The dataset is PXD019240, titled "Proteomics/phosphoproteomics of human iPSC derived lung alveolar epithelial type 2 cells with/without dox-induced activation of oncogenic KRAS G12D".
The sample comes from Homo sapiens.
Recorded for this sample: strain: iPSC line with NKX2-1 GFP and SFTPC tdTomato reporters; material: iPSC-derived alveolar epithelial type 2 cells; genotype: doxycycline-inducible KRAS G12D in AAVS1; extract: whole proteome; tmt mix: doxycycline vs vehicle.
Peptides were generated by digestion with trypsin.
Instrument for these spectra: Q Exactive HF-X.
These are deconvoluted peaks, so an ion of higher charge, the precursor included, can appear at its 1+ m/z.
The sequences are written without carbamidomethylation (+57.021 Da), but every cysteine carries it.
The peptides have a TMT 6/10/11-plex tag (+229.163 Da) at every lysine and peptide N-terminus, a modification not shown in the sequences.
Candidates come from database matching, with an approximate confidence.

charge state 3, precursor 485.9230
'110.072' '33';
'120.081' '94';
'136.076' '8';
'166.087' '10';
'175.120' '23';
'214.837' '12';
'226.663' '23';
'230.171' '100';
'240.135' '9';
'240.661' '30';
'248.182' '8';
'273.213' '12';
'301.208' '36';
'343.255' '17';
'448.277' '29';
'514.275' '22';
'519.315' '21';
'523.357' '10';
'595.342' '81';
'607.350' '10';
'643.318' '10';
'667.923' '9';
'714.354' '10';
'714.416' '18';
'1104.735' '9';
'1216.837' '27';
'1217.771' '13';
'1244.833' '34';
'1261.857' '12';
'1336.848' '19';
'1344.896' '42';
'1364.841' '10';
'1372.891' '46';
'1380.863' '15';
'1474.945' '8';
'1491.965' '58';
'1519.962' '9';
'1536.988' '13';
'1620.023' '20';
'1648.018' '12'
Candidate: LHDFAEGPGQR
Certainty: 0.99
Calculated monoisotopic mass: 1454.7469 Da
Error: +0.2 ppm
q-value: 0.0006
Source protein: Dedicator of cytokinesis protein 6 (DOCK6, Q96HP0)
Protein's organism: Homo sapiens
Residues whose order the peaks leave open: G7-Q10
Fragment assignments: 230.171 tag ion, 120.081 imm(F), 595.342 b3, 110.072 imm(H), 240.661 b2(2+), 175.120 y1, 514.275 y5, 343.255 b1, 643.318 y6, 714.354 y7